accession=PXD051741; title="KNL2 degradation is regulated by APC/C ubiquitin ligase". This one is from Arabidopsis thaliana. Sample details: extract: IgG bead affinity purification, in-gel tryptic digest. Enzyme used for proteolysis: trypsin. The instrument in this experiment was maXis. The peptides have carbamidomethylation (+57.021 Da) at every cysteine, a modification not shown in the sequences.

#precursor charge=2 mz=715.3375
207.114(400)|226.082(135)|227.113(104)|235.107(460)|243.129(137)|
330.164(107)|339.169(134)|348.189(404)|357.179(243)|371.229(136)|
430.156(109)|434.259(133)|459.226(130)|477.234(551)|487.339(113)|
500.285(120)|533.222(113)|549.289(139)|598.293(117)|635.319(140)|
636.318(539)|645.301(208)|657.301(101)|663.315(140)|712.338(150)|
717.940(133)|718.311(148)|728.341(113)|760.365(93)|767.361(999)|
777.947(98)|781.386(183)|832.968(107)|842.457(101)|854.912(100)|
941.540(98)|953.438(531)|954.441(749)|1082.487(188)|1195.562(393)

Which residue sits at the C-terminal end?
Lysine, i.e. K.

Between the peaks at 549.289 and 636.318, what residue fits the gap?
The difference is 87.029, which corresponds to serine (S), residue mass 87.032.

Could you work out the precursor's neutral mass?
It is 1428.660 Da, since (m/z − 1.00728) × 2 gives that value.

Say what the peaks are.
434.259  y4
549.289  y5
636.318  y6
767.361  y7
953.438  y8
1082.487  y9
1195.562  y10
598.293  y10²⁺
235.107  b2
348.189  b3
477.234  b4
663.315  b5
533.222  y9-NH3²⁺
459.226  b4-H2O
645.301  b5-H2O
207.114  a2
635.319  a5

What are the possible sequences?
SFLEWMSDSISK, high

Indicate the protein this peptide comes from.
Cleavage and polyadenylation specificity factor subunit 2 (CPSF100, Q9LKF9), residues 279 to 290 (other genes whose proteins hold it: 3).

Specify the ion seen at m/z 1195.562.
The peak at m/z 1195.562 belongs to y10, i.e. the last 10 residues (LEWMSDSISK), charge 1+.

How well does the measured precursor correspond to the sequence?
+0.6 ppm, based on a calculated m/z of 715.3370.